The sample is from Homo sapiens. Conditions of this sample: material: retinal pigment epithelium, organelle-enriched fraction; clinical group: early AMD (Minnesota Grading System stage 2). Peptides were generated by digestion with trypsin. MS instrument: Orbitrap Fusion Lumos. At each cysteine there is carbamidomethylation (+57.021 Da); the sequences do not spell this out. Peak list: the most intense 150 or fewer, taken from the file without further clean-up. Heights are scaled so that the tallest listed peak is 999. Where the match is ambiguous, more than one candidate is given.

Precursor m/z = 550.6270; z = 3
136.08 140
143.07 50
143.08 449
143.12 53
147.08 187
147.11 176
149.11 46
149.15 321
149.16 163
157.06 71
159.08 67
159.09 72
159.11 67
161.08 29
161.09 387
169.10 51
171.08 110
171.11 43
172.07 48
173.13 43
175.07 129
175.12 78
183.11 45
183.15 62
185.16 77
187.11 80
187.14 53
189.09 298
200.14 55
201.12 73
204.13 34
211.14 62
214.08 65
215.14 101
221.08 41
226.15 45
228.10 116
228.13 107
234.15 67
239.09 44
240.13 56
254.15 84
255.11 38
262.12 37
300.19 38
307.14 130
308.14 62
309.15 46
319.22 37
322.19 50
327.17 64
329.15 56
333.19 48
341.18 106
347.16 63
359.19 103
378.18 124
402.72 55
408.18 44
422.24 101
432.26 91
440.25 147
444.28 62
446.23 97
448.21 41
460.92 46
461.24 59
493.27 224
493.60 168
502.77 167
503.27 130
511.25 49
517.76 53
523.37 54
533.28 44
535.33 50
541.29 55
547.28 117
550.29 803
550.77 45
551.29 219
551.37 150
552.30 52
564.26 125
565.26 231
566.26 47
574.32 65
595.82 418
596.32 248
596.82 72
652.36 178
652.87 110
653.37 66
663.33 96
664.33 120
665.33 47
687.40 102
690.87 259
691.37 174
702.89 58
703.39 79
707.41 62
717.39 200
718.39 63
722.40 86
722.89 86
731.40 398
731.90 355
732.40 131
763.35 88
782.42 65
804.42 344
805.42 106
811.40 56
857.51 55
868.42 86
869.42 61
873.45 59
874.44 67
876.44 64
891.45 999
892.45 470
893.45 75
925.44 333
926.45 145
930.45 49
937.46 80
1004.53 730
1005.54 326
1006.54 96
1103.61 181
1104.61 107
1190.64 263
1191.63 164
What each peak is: {"143.12": "internal GL-CO", "147.08": "internal SS-CO", "147.11": "y1", "157.06": "internal SS-H2O", "159.08": "internal TG", "159.11": "internal SV-CO", "161.09": "a2", "169.10": "internal SV-H2O", "171.08": "b2-H2O", "171.11": "internal GL", "173.13": "internal IS-CO", "175.07": "internal SS", "183.11": "internal IS-H2O", "187.11": "internal SV", "187.14": "internal TI-CO", "189.09": "b2", "201.12": "internal IS", "215.14": "internal TI", "228.10": "b3-H2O", "300.19": "internal ISV", "329.15": "b4-H2O", "347.16": "b4", "359.19": "y6^2", "402.72": "y7^2", "432.26": "y3", "446.23": "y8^2", "502.77": "y9^2", "503.27": "y9^2 iso1", "547.28": "b6", "552.30": "y10^2", "595.82": "y11^2", "596.32": "y11^2 iso1", "596.82": "y11^2 iso2", "652.36": "y12^2", "652.87": "y12^2 iso1", "653.37": "y12^2 iso2", "702.89": "y13^2", "717.39": "y6", "718.39": "y6 iso1", "722.40": "y14-H2O^2", "722.89": "y14-NH3^2", "731.40": "y14^2", "731.90": "y14^2 iso1", "732.40": "y14^2 iso2", "804.42": "y7", "805.42": "y7 iso1", "873.45": "y8-H2O", "874.44": "y8-NH3", "891.45": "y8", "892.45": "y8 iso1", "893.45": "y8 iso2", "1004.53": "y9", "1005.54": "y9 iso1", "1006.54": "y9 iso2", "1103.61": "b12", "1104.61": "b12 iso1", "1190.64": "y11", "1191.63": "y11 iso1"}
Assignment: STGTISVISSGLDREK
Estimated confidence: 99%
Lower-ranked matches: none close
Formula: C68H120N20O27
Share of listed intensity explained: 55%
Backbone bonds with an ion: 12 of 15
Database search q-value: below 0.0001
From protein: Cadherin-3 (CDH3, P22223)
Position in protein: 275-290
Observed mass: 1648.859 Da